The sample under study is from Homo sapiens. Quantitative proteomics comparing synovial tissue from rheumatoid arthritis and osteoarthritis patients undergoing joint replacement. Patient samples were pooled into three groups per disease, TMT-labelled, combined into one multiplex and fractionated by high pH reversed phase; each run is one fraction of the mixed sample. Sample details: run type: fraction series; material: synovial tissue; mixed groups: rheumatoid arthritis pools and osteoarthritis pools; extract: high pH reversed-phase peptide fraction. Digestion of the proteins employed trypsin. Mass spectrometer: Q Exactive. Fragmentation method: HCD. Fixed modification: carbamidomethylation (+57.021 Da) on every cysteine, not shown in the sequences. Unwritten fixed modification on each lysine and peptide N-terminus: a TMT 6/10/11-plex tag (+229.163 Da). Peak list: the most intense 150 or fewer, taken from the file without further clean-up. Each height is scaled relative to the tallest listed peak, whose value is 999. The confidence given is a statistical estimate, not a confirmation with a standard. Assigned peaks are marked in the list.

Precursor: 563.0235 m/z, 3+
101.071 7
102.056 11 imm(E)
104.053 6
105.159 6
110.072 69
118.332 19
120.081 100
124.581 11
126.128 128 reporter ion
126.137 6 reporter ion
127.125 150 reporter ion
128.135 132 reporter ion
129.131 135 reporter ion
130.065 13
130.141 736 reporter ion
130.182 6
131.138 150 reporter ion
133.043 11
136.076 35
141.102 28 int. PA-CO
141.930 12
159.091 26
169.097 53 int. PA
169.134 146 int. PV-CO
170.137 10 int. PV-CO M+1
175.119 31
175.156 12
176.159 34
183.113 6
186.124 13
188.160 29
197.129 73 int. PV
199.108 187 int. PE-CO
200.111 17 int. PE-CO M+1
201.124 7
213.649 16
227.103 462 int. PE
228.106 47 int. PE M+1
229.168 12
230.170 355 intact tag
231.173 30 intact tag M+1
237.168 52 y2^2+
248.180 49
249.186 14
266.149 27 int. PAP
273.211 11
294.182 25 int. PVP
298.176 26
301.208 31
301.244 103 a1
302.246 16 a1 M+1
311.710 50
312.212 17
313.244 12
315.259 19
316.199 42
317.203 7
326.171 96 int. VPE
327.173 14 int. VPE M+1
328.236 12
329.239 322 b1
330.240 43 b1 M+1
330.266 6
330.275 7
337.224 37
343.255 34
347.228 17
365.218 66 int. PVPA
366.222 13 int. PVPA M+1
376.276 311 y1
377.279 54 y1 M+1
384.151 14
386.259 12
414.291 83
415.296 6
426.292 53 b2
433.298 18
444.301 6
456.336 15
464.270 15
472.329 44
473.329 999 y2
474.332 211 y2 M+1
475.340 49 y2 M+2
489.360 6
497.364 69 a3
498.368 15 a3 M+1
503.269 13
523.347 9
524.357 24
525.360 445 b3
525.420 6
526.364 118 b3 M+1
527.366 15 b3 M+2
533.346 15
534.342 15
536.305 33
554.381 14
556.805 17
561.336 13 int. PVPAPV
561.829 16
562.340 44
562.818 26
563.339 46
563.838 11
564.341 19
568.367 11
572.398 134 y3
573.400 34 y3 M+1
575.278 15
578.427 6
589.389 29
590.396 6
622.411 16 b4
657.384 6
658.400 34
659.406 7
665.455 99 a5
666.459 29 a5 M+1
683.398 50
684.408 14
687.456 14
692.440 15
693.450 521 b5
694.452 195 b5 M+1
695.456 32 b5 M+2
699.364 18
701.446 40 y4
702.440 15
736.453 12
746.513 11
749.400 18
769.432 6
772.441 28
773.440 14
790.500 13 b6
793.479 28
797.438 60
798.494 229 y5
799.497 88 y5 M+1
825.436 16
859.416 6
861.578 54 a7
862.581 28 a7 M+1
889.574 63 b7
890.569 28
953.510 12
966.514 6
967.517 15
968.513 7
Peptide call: VPVPAPVPEVPK (0.99)
Elemental formula: C75[13C]8H137N15[15N]2O19
Calculated mass: 1686.0486 Da
Error: +0.1 ppm
Explained intensity: 80%
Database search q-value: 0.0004
Protein's organism: Homo sapiens
Residues whose order the peaks leave open: none